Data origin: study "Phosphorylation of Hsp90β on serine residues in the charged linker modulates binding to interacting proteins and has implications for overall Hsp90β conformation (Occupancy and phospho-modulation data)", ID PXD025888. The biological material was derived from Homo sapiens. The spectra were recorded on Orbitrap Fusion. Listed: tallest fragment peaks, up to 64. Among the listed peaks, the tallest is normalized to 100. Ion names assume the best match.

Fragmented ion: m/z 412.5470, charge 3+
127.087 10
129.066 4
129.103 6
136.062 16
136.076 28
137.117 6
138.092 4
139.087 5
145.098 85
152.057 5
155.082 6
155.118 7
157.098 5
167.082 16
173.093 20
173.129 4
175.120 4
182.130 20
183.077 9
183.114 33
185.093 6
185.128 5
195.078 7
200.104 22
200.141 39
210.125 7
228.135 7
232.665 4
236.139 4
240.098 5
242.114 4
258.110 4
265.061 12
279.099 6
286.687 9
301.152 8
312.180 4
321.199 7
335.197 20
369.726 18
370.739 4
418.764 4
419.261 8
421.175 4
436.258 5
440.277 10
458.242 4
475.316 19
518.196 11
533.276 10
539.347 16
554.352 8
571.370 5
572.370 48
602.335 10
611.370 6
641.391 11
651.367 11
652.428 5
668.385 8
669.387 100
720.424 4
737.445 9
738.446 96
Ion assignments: 475.316 y4; 572.370 y5 +P; 286.687 y5 2+; 173.093 b2 +TA; 301.152 b3 +Q; 137.117 y1-H2O; 641.391 y6-H3PO4; 321.199 y6-H3PO4 2+; 738.446 y7-H3PO4; 369.726 y7-H3PO4 2+; 419.261 y8-H3PO4 2+; 155.082 b2-H2O; 145.098 a2
Top candidate: TAQVPS(+79.97)PPR(+10.01)GK(+8.01)
Confidence: 99%
Elemental formula: C37[13C]12H85N10[15N]6O18P | Bonds covered: 4 of 10 | Species: Homo sapiens | Neutral mass: 1234.619 Da